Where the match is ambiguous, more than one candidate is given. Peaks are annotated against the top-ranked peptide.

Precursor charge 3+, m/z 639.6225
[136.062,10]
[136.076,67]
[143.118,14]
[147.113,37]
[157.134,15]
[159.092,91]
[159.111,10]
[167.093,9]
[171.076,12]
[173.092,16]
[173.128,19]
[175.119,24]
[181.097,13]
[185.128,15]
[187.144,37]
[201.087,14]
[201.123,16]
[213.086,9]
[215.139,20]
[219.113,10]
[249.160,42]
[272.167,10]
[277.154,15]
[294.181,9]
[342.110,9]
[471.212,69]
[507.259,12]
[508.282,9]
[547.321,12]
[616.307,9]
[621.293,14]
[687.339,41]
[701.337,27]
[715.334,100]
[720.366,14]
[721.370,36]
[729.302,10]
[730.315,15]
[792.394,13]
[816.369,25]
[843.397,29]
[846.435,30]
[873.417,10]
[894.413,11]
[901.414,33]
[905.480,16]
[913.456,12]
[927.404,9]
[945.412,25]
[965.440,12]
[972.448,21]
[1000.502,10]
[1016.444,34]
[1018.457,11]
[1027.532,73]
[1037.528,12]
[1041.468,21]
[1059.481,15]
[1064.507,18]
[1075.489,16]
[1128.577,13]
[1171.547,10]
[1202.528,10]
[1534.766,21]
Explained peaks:
| m/z | ion |
|---|---|
| 715.334 | b(5) |
| 159.092 | imm. W |
| 471.212 | b(3) |
| 687.339 | a(5) |
| 147.113 | y(1) |
| 1016.444 | y(9) |
| 901.414 | b(6) |
| 701.337 | y(6) |
| 945.412 | y(8) |
| 816.369 | y(7) |
| 972.448 | b(7) |
| 507.259 | y(4) |
| 873.417 | a(6) |
| 1202.528 | y(10) |
| 927.404 | y(8)-H2O |
Ranked matches:
  (+57.02)-RPC(+57.02)PFWAEDGHC(+57.02)SIK (leaning)
Neutral mass: 1915.846 Da

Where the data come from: Origin (species): Mus musculus. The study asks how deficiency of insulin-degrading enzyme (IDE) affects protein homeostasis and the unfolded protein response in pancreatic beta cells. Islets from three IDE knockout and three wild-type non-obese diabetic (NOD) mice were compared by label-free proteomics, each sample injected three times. Sample details: strain: NOD; material: pancreatic islets. Protease: trypsin. Acquisition instrument: timsTOF. These are deconvoluted peaks, so an ion of higher charge, the precursor included, can appear at its 1+ m/z.